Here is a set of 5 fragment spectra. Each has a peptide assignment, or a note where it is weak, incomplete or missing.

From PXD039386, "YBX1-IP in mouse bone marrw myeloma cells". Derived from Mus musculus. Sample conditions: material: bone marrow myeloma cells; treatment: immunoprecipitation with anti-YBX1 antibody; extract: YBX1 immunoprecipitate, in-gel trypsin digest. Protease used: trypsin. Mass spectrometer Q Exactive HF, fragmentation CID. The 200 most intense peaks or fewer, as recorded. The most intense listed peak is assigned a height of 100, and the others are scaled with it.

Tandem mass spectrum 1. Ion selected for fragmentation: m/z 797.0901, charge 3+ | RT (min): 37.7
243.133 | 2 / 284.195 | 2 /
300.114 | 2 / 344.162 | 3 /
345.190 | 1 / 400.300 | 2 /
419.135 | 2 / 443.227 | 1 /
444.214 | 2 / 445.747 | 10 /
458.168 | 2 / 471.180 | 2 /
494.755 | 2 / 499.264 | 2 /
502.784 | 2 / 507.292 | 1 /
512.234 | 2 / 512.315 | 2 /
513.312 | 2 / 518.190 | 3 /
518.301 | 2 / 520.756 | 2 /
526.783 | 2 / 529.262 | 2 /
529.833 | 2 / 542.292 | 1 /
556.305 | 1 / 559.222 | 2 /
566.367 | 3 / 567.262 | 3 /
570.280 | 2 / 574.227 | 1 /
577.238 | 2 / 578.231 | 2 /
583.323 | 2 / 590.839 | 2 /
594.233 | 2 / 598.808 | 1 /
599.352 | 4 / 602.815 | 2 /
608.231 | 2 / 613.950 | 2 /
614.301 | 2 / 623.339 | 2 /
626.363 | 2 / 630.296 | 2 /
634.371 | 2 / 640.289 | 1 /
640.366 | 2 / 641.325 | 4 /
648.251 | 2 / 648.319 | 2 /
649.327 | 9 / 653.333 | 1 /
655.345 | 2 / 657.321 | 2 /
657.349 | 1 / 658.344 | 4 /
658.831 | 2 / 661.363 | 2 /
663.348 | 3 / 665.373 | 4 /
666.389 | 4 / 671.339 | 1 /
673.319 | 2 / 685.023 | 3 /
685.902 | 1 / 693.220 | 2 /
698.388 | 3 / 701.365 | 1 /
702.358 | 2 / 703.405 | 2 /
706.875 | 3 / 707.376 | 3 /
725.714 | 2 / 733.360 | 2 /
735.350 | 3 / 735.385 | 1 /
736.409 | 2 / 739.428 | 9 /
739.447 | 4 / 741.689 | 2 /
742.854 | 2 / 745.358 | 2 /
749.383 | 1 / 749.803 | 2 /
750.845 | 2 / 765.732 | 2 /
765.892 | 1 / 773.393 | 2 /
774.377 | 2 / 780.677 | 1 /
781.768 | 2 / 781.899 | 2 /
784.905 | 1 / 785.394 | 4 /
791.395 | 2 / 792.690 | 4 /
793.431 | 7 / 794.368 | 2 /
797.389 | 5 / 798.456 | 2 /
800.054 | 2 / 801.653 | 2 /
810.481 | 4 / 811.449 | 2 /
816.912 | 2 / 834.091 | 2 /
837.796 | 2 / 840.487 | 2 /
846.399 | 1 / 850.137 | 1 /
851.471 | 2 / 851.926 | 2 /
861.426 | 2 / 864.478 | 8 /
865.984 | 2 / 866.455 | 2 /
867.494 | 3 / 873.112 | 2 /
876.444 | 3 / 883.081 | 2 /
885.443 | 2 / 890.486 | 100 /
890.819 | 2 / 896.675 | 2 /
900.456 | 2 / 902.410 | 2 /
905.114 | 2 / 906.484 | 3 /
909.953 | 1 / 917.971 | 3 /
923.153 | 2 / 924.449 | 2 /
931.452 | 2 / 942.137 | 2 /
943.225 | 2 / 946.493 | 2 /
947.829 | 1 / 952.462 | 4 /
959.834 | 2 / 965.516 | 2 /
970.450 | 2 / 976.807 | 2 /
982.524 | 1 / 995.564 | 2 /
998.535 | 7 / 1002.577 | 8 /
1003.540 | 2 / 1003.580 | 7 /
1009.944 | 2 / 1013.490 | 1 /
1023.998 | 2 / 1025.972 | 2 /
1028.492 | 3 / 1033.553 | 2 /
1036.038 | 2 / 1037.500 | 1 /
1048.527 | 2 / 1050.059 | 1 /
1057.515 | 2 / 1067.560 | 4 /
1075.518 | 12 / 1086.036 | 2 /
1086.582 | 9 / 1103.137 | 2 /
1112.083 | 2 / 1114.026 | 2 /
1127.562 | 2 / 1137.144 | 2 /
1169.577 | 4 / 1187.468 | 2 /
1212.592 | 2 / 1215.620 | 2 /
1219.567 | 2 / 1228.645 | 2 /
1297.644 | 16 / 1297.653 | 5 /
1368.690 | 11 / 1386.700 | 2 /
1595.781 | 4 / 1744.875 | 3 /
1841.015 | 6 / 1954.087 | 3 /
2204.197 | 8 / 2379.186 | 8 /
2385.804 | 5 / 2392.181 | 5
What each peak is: b(3)+ = 284.195, y(7)++ = 445.747, b(5)+ = 512.315, y(3)+ = 518.301, b(6)-NH3+ = 623.339, b(6)+ = 640.366, y(4)+ = 665.373, y(5)+ = 736.409, b(7)+ = 739.428, precursor-NH3+++ = 791.395, y(6)+ = 793.431, b(8)+ = 810.481, y(15)-H2O++ = 816.912, y(16)-H2O++ = 866.455, b(9)+ = 867.494, y(7)+ = 890.486, b(10)+ = 998.535, y(8)+ = 1003.540, b(20)-H2O++ = 1048.527, b(11)-H2O+ = 1067.560, b(13)-H2O+ = 1297.644, b(14)-H2O+ = 1368.690, b(14)+ = 1386.700
Best hit: IIGLDQVAGMSETALPGAFK[Glutaryl]TR
Confidence in the match: 0.90
Share of listed intensity explained: 33%
Backbone bonds with an ion: 13 of 21
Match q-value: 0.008

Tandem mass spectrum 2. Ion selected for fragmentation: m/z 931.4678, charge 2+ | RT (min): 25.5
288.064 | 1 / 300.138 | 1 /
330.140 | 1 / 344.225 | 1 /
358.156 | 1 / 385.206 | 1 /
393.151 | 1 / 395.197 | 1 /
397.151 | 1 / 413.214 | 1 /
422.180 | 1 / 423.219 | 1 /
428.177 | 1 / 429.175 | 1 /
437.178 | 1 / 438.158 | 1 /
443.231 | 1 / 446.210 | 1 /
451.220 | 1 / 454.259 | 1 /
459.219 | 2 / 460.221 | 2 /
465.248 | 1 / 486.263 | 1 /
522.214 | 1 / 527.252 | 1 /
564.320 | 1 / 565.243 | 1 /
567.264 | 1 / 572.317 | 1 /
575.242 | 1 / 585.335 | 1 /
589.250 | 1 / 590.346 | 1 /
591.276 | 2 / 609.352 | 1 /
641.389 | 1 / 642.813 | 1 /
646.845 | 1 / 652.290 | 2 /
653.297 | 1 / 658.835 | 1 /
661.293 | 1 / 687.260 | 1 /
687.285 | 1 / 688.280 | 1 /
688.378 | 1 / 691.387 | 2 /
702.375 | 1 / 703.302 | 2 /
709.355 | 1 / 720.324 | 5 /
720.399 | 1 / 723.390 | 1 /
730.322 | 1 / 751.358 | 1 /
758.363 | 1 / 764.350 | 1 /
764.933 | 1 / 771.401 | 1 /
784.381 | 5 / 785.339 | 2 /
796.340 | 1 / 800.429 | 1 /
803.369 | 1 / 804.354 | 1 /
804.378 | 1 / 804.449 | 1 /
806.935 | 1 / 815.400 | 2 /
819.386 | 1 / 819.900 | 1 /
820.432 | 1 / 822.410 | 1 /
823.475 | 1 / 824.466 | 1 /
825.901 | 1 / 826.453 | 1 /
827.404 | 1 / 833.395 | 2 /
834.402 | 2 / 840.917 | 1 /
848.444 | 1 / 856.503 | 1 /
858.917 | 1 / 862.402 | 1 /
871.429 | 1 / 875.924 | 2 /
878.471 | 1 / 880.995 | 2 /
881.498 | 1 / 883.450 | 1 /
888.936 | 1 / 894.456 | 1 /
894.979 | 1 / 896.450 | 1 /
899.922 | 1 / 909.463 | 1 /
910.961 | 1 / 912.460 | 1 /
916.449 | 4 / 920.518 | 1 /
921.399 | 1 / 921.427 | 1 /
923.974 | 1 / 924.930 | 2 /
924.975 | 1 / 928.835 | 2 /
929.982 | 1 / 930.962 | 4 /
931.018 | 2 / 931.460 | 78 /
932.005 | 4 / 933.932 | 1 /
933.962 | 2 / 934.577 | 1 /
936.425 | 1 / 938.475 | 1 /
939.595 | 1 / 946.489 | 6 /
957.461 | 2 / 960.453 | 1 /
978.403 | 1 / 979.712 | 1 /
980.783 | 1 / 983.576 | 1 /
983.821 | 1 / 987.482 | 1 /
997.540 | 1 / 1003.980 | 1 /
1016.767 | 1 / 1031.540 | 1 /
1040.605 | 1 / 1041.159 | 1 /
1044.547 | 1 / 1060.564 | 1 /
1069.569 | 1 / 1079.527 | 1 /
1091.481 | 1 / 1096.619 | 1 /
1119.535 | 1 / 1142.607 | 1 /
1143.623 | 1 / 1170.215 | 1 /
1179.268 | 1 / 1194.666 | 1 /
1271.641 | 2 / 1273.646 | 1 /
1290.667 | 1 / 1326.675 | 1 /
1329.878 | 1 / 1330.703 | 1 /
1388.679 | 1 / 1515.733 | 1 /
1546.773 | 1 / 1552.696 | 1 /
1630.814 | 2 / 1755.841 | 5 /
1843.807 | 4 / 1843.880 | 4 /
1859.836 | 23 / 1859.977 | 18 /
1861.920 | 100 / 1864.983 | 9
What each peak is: b(2)-NH3+ = 300.138, b(3)+ = 446.210, y(4)-NH3+ = 459.219, b(4)+ = 575.242, y(5)+ = 591.276, b(5)-NH3+ = 687.260, y(6)-NH3+ = 703.302, y(6)+ = 720.324, b(6)-H2O+ = 785.339, b(6)+ = 803.369, b(6)+ iso1 = 804.378, y(7)-H2O+ = 815.400, y(7)+ = 833.395, y(7)+ iso1 = 834.402, y(14)-NH3++ = 858.917, b(7)+ = 916.449, y(8)+ = 946.489, b(9)+ = 1142.607, b(10)+ = 1271.641, precursor+ = 1861.920
Best hit: KM[Carbamidomethyl]EEEVLLLEDQNSK
Confidence in the match: 0.10
Runners-up: K[Carbamidomethyl]MEEEVLLLEDQNSK (prob. 0.10); KME[Carbamidomethyl]EEVLLLEDQNSK (prob. 0.10); KMEE[Carbamidomethyl]EVLLLEDQNSK (prob. 0.10)

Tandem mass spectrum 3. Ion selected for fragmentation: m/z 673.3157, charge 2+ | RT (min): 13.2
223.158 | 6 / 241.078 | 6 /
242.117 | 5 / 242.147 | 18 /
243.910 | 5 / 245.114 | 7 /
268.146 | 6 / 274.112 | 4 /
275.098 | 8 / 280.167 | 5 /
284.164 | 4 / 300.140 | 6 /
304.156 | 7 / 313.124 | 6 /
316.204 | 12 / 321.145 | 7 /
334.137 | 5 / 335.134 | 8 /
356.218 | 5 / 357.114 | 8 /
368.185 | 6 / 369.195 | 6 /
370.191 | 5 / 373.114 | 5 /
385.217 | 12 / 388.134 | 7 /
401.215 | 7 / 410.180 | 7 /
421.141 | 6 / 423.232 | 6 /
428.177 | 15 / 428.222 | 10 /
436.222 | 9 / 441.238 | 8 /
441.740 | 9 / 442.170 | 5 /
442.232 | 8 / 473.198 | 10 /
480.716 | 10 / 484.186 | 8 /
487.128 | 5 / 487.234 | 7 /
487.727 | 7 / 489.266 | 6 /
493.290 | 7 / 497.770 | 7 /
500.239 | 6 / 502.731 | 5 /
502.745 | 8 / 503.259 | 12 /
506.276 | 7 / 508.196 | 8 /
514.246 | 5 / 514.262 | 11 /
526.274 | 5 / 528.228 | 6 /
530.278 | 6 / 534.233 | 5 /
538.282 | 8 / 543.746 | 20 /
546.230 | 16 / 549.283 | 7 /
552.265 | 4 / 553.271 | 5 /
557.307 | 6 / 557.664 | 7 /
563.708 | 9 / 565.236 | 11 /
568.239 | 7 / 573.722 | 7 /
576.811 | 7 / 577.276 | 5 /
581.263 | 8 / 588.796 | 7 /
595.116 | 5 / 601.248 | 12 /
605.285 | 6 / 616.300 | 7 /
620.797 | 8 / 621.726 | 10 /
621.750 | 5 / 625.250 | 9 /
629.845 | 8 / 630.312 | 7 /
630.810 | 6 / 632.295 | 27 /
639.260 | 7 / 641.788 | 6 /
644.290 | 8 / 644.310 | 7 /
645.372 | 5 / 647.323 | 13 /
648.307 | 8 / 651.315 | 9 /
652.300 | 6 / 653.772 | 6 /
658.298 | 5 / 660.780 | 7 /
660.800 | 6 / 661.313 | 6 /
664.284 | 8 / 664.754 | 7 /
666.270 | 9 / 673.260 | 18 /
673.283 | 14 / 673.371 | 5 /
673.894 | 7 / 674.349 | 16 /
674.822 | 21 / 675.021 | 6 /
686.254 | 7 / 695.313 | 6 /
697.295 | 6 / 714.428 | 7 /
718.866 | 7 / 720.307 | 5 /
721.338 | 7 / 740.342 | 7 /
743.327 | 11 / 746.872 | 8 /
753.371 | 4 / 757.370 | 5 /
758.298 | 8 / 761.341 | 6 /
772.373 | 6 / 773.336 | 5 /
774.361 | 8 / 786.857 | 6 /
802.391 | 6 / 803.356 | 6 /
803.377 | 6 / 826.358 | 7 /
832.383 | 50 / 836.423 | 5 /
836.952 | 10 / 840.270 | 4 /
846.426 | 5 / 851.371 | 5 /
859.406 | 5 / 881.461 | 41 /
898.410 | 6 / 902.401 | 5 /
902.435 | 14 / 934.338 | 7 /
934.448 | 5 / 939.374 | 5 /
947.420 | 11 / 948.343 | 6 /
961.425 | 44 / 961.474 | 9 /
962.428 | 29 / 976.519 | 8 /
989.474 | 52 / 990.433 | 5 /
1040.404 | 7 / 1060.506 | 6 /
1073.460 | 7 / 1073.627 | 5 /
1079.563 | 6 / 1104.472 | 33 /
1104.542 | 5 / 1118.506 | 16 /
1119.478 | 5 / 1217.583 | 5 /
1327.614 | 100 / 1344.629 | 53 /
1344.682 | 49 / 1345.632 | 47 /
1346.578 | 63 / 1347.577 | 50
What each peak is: b(2)+ = 242.147, b(3)-NH3+ = 368.185, y(4)+ = 503.259, b(4)+ = 514.246, y(9)-H2O++ = 543.746, y(5)+ = 632.295, b(6)-NH3+ = 697.295, y(6)-H2O+ = 743.327, y(6)+ = 761.341, b(7)-NH3+ = 826.358, y(7)+ = 832.383, y(8)+ = 961.425, y(8)+ iso1 = 962.428, y(9)+ = 1104.472, y(10)+ = 1217.583
Best hit: QLE[Methyl]EAEEEAQR
Confidence in the match: 0.90
Share of listed intensity explained: 15%
Backbone bonds with an ion: 7 of 10
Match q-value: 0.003

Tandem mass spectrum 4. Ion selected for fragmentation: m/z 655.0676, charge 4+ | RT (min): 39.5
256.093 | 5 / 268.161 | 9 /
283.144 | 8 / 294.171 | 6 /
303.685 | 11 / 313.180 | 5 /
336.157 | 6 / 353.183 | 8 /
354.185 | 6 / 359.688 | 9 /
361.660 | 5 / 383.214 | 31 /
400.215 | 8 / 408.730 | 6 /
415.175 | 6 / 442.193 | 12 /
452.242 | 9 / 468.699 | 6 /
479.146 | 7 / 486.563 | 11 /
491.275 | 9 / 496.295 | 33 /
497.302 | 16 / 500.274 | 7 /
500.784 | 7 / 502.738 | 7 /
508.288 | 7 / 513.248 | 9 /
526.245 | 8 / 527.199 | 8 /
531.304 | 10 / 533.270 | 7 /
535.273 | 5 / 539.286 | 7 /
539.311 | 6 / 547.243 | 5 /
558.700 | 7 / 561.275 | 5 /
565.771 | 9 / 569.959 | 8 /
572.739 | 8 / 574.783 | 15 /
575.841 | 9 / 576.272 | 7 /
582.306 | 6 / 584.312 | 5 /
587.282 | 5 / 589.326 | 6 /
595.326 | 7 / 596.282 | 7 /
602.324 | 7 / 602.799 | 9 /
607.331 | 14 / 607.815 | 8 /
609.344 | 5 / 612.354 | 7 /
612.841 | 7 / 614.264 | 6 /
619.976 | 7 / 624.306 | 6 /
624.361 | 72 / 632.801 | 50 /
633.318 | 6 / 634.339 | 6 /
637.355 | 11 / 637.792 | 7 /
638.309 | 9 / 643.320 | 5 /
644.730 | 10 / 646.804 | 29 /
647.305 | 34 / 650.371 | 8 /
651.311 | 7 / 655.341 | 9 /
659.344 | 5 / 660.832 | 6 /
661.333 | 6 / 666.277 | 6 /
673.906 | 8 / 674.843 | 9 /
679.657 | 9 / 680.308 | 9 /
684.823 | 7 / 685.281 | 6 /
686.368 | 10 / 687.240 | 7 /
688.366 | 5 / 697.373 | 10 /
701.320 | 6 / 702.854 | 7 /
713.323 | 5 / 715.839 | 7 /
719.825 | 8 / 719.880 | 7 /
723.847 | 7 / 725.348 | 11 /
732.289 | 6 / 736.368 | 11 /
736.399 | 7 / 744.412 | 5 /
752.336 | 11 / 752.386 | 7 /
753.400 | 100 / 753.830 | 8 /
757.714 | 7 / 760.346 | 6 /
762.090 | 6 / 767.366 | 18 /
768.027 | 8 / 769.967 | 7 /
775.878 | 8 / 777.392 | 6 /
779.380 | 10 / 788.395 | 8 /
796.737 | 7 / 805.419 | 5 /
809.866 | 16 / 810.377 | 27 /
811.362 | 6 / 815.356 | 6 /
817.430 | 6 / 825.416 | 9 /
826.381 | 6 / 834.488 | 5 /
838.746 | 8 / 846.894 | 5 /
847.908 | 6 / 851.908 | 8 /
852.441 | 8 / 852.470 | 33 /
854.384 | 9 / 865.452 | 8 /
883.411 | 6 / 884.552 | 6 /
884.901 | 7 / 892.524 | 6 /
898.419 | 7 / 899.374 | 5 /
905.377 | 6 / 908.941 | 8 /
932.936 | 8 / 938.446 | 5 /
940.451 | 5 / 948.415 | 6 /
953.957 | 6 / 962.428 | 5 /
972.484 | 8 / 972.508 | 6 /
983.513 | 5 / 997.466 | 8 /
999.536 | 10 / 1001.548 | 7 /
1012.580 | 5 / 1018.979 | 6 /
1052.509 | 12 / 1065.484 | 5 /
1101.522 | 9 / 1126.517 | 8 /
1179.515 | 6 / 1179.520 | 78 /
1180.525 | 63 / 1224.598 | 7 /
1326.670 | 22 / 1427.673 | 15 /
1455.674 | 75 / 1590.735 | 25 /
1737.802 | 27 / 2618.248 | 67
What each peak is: b(7)++ = 359.688, y(3)+ = 383.214, y(8)-H2O++ = 491.275, y(4)+ = 496.295, y(4)+ iso1 = 497.302, y(8)++ = 500.274, y(13)+++ = 561.275, y(5)-NH3+ = 607.331, y(5)+ = 624.361, y(20)++++ = 633.318, b(11)-H2O++ = 637.792, b(11)++ = 646.804, b(11)++ iso1 = 647.305, y(15)+++ = 679.657, b(12)-NH3++ = 719.825, y(11)++ = 719.880, y(16)+++ = 725.348, y(6)-NH3+ = 736.368, y(6)+ = 753.400, y(12)-NH3++ = 775.878, b(13)++ = 809.866, y(7)+ = 852.470, b(14)++ = 883.411, b(15)++ = 932.936, b(16)++ = 997.466, y(8)+ = 999.536, y(15)++ = 1018.979, b(10)+ = 1179.520, b(10)+ iso1 = 1180.525, a(12)+ = 1427.673, b(12)+ = 1455.674
Best hit: SGSVLHHW[Dioxidation]NEIYYFVEQLAHR
Confidence in the match: 0.80

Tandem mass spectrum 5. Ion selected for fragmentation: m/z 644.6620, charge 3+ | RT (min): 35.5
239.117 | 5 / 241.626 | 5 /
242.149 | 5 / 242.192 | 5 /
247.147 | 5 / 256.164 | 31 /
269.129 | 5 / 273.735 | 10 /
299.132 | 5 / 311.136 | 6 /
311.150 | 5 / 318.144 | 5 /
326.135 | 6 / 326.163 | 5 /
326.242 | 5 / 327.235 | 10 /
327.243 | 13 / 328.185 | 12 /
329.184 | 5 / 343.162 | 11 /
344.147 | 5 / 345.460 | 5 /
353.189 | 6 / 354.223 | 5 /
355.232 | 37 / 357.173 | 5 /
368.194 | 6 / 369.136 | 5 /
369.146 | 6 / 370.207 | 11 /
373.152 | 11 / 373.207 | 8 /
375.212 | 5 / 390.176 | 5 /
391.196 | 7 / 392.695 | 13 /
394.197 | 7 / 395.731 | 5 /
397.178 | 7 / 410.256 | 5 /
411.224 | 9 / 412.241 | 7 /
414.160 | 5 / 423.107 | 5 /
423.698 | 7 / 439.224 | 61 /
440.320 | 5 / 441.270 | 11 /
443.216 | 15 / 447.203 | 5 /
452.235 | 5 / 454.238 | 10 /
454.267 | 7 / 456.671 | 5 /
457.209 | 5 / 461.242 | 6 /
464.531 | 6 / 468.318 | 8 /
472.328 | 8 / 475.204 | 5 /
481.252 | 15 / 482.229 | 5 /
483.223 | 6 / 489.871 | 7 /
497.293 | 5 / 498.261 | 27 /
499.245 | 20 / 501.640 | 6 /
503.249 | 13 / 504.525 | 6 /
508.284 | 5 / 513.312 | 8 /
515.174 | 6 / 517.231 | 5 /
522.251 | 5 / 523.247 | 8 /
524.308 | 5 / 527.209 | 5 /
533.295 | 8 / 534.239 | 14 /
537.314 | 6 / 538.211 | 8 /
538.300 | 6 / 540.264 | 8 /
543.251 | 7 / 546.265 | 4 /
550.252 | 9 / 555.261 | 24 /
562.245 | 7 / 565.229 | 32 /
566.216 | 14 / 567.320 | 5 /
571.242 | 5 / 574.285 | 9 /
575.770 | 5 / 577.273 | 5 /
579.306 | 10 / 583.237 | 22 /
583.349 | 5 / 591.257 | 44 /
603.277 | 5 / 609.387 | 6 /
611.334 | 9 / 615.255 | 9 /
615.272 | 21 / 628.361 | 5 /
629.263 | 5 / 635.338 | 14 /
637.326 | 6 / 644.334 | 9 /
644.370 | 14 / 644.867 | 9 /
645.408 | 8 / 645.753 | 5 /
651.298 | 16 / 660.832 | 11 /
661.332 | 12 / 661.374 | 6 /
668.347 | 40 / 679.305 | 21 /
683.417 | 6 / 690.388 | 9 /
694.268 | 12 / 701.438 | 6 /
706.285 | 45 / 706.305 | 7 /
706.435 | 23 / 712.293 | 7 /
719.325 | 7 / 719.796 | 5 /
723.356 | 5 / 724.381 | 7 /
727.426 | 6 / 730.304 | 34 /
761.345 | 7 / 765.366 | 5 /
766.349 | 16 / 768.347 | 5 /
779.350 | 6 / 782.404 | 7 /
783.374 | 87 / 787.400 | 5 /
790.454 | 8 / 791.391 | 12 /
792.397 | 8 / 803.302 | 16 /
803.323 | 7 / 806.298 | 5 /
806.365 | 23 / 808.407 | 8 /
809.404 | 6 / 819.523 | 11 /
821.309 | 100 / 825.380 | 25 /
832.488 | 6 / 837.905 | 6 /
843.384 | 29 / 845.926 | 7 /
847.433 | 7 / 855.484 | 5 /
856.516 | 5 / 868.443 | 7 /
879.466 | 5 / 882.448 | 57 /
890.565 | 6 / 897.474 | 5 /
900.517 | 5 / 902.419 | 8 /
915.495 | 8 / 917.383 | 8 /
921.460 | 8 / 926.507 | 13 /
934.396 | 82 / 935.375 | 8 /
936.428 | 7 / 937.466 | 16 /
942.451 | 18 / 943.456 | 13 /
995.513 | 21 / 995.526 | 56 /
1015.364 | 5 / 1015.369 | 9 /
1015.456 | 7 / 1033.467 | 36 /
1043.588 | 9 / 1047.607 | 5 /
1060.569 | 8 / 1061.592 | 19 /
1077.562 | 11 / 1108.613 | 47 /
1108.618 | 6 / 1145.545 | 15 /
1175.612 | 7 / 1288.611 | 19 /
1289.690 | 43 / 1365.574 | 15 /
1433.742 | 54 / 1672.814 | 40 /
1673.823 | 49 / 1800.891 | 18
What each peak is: b(2)+ = 242.149, y(4)-H2O++ = 269.129, int LD[Dehydrated]D = 326.135, y(5)-NH3++ = 326.163, int LLV = 326.242, int LVD = 328.185, int DLD = 344.147, b(3)+ = 370.207, int DLLV = 441.270, int VDLD = 443.216, b(4)-NH3+ = 482.229, y(8)++ = 498.261, b(4)+ = 499.245, y(4)+ = 555.261, y(11)++ = 660.832, y(11)++ iso1 = 661.332, y(5)+ = 668.347, y(6)-H2O+ = 765.366, y(6)-NH3+ = 766.349, y(6)+ = 783.374, b(7)-H2O+ = 806.365, y(14)++ = 845.926, y(7)+ = 882.448, b(8)+ = 937.466, y(8)+ = 995.526, y(9)+ = 1108.613, y(12)+ = 1433.742, y(14)-H2O+ = 1672.814, y(14)-NH3+ = 1673.823, y(15)-H2O+ = 1800.891
Best hit: LQQELD[Dehydrated]DLLVDLDHQR
Confidence in the match: 0.45
Runners-up: LQQELDD[Dehydrated]LLVDLDHQR (prob. 0.40)